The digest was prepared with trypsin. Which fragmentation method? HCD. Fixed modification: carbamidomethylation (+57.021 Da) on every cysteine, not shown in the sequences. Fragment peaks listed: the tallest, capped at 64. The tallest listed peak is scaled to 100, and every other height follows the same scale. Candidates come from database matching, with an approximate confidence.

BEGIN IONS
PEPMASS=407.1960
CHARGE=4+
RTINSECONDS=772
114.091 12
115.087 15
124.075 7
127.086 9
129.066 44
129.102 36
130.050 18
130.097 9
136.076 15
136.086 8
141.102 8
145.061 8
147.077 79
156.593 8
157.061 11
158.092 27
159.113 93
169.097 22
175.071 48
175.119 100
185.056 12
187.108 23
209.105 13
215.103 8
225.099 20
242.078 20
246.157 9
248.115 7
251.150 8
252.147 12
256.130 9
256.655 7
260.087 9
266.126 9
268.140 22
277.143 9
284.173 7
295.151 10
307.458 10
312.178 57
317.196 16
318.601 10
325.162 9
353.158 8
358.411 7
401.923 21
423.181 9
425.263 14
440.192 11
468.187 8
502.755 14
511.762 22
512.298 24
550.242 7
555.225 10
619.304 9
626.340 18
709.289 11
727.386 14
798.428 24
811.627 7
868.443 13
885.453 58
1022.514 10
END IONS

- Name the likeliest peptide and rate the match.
  1. SSVDSGAHSATNSLHR [99%]

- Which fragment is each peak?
  175.119 y1, 312.178 y2, 156.593 y2++, 425.263 y3, 512.298 y4, 256.655 y4++, 626.340 y5, 727.386 y6, 798.428 y7, 885.453 y8, 1022.514 y9, 511.762 y9++, 619.304 y12++, 175.071 b2, 158.092 y1-NH3, 295.151 y2-NH3, 502.755 y9-H2O++, 157.061 b2-H2O, 256.130 b3-H2O, 147.077 a2, 129.066 internal GA, 145.061 internal SG, 159.113 internal SV-CO, 169.097 internal SV-H2O, 187.108 internal SV, 209.105 internal AH, 215.103 internal VD, 225.099 internal HS, 242.078 internal DSG-H2O, 251.150 internal LH, 260.087 internal DSG, 266.126 internal GAH, 353.158 internal SGAH